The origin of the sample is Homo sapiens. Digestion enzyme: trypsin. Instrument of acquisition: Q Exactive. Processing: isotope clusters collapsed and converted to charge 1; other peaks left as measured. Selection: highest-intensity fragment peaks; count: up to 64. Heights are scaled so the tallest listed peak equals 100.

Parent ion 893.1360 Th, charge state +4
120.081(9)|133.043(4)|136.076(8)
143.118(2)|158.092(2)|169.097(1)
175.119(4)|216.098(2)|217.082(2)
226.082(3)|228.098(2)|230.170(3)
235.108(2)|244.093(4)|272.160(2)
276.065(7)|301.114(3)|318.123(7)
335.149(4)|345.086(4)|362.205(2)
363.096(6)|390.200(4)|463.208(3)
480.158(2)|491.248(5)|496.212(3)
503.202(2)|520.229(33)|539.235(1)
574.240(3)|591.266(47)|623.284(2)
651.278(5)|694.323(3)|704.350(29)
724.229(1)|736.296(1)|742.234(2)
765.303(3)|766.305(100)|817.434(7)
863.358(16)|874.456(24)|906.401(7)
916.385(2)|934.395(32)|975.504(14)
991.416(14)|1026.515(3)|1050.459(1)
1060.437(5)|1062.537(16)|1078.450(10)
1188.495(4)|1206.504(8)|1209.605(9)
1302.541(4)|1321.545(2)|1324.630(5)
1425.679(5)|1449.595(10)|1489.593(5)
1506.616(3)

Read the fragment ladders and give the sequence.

The precursor at m/z 893.1360 with charge 4+ has a neutral mass of 3568.515 Da.

y ions read from the C-terminal end; the starting point is water plus a proton (19.018):
y1 175.119: +156.101 = R
y2 335.149: +160.030 = C(+57.02)
y3 463.208: +128.059 = Q
y4 520.229: +57.021 = G
y5 591.266: +71.037 = A
y6 704.350: +113.084 = L/I
y7 817.434: +113.084 = L/I
y8 874.456: +57.022 = G
y9 975.504: +101.048 = T
y10 1062.537: +87.033 = S
y11 1209.605: +147.068 = F
y12 1324.630: +115.025 = D
y13 1425.679: +101.049 = T
Spacing between the final y ion and MH+: 2143.84 = an unread stretch

b ladder, starting at 1.007 for a proton, read from the N-terminus:
b1 390.200: +389.193 = C(+57.02) with the terminal +229.16
b2 491.248: +101.048 = T
b3 651.278: +160.030 = C(+57.02)
b4 766.305: +115.027 = D
b5 863.358: +97.053 = P
b6 934.395: +71.037 = A
b7 991.416: +57.021 = G
b8 1078.450: +87.034 = S
b9 1206.504: +128.054 = Q
b11 1449.595: +243.091 = maybe D + Q, or E + N, or G + W; order not shown
b12 1506.616: +57.021 = G

Given the precursor mass, the b ion at 1506.616 and the y ion at 1425.679 break bonds that are 638.23 apart: an unread stretch

That gives (tmt)-C(cam)TC(cam)DPAGSQ{243.091}G{638.23}TDFSTGLLAGQC(cam)R; these steps do not settle the rest. Read L as L or I.

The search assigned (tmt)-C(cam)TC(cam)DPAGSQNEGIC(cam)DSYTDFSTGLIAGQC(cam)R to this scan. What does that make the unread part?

NE accounts for the 243.091 gap (calc. 243.086).
IC(cam)DSY accounts for the 638.23 gap (calc. 638.237).
Calculated mass 3568.517 Da; observed 3568.515 Da.

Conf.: confident, 99%
Annotation: 175.119 -> y(1)+ +R; 335.149 -> y(2)+ +C(cam); 463.208 -> y(3)+ +Q; 520.229 -> y(4)+ +G; 591.266 -> y(5)+ +A; 704.350 -> y(6)+ +I; 817.434 -> y(7)+ +L; 874.456 -> y(8)+ +G; 975.504 -> y(9)+ +T; 1062.537 -> y(10)+ +S; 1209.605 -> y(11)+ +F; 1324.630 -> y(12)+ +D; 1425.679 -> y(13)+ +T; 390.200 -> b(1)+ +(tmt)-C(cam); 491.248 -> b(2)+ +T; 651.278 -> b(3)+ +C(cam); 766.305 -> b(4)+ +D; 863.358 -> b(5)+ +P; 934.395 -> b(6)+ +A; 991.416 -> b(7)+ +G; 1078.450 -> b(8)+ +S; 1206.504 -> b(9)+ +Q; 1449.595 -> b(11)+ +NE; 1506.616 -> b(12)+ +G; 158.092 -> y(1)-NH3+; 318.123 -> y(2)-NH3+; 503.202 -> y(4)-NH3+; 574.240 -> y(5)-NH3+; 916.385 -> b(6)-H2O+; 1060.437 -> b(8)-H2O+; 1188.495 -> b(9)-H2O+; 1302.541 -> b(10)-H2O+; 1489.593 -> b(12)-NH3+; 362.205 -> a(1)+; 623.284 -> a(3)+; 906.401 -> a(6)+; 1050.459 -> a(8)+; 169.097 -> int. PA; 216.098 -> int. SQ; 217.082 -> int. TD; 226.082 -> int. NE-H2O; 235.108 -> int. FS; 244.093 -> int. NE; 272.160 -> int. TGL; 276.065 -> int. C(cam)D; 301.114 -> int. NEG; 345.086 -> int. C(cam)DS-H2O; 363.096 -> int. C(cam)DS; 120.081 -> F immonium; 133.043 -> C(cam) immonium; 136.076 -> Y immonium; 230.170 -> tag ion